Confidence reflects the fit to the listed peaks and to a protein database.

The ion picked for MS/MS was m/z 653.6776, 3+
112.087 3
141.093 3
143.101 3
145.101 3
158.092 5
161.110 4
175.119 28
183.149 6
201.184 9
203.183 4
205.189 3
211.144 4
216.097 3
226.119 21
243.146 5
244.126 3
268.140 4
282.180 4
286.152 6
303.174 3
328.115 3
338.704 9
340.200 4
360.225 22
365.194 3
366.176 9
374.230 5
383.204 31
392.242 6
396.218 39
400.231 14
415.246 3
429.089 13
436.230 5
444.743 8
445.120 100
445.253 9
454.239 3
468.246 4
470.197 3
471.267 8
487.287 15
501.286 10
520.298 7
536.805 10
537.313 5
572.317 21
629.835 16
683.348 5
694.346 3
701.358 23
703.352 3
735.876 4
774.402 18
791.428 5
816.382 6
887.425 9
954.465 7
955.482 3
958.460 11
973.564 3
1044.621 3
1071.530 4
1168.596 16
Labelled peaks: 175.12 [y1+ +R]; 303.17 [y2+ +Q]; 400.23 [y3+ +P]; 471.27 [y4+ +A]; 572.32 [y5+ +T]; 701.36 [y6+ +E]; 816.38 [y7+ +D]; 887.43 [y8+ +A]; 958.46 [y9+ +A]; 1071.53 [y10+ +L]; 1168.60 [y11+ +P]; 392.24 [b1+ +[+304.2054]-S]; 520.30 [b2+ +Q]; 338.70 [b3++ +R]; 791.43 [b4+ +D]; 396.22 [b4++]; 444.74 [b5++ +P]; 501.29 [b6++ +L]; 536.81 [b7++ +A]; 629.84 [b9++ +AD]; 694.35 [b10++ +E]; 158.09 [y1-NH3+]; 286.15 [y2-NH3+]; 383.20 [y3-NH3+]; 454.24 [y4-NH3+]; 683.35 [y6-H2O+]; 774.40 [b4-NH3+]; 436.23 [b5-NH3++]; 735.88 [b11-H2O++]; 183.15 [int(PL-CO)]; 211.14 [int(PL)]; 226.12 [int(PQ)]; 282.18 [int(PLA)]; 468.25 [int(PLAAD)]; 112.09 [immonium R-NH3]; 537.31 [b7++ isotope]
Potential peptides:
1) [+304.2054]-SQRDPLAADETAPQR (99%)
Modifications: an iTRAQ 8-plex tag on the N-terminus
Molecular formula: C74[13C]7H135N26[15N]O29
Backbone bonds with an ion: 14 of 14
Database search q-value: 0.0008
Source protein: Protein LTV1 homolog (Ltv1, Q68FR7)
Residues: 24-38
Neutral mass: 1958.011 Da

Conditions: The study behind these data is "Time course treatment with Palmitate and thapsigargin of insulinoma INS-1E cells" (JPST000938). Source species: Rattus rattus. Experimental condition: material: INS-1E insulinoma cells; strain: INS-1E. enzyme=trypsin. Precursors were fragmented using HCD; instrument: LTQ Orbitrap Velos.